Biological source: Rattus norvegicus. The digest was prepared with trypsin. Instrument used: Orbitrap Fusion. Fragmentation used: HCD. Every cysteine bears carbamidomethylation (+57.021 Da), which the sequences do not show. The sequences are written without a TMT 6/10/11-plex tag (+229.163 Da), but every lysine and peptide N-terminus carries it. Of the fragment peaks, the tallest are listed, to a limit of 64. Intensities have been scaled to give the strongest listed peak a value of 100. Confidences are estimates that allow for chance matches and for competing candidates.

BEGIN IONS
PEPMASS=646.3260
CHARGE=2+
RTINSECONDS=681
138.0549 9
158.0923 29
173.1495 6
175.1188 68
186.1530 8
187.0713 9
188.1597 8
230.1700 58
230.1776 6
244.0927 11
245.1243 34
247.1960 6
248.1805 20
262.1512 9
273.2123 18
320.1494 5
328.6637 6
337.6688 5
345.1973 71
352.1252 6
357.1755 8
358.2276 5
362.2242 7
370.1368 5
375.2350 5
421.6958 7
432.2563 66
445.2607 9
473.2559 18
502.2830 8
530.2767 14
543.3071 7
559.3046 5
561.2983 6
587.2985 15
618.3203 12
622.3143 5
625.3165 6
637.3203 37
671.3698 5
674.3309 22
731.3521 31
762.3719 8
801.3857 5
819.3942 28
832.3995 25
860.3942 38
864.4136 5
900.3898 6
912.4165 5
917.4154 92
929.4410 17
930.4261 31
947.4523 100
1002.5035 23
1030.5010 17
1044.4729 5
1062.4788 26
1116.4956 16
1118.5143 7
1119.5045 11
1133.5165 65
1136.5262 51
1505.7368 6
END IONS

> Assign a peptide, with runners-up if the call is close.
{"DQGGSGEGLSR": 0.99}

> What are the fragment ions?
158.0923: y1-17
175.1188: y1
187.0713: int GE
230.1700: intact tag
244.0927: int GEG
245.1243: y2-17
262.1512: y2
345.1973: b1
357.1755: int GEGL
375.2350: y3
432.2563: y4
445.2607: a2
473.2559: b2
502.2830: a3
530.2767: b3
559.3046: a4
561.2983: y5
587.2985: b4
618.3203: y6
637.3203: precursor-18^2
674.3309: b5
731.3521: b6
762.3719: y8
801.3857: y9-18
819.3942: y9
832.3995: a7
860.3942: b7
900.3898: b8-17
917.4154: b8
929.4410: y10-18
930.4261: y10-17
947.4523: y10
1002.5035: a9
1030.5010: b9

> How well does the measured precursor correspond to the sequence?
We calculate m/z 646.3256, so the error is +0.6 ppm.

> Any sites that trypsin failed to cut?
There are none.

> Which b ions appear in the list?
b1, b2, b3, b4, b5, b6, b7, b8 and b9.

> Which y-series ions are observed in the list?
y1, y2, y3, y4, y5, y6, y8, y9 and y10.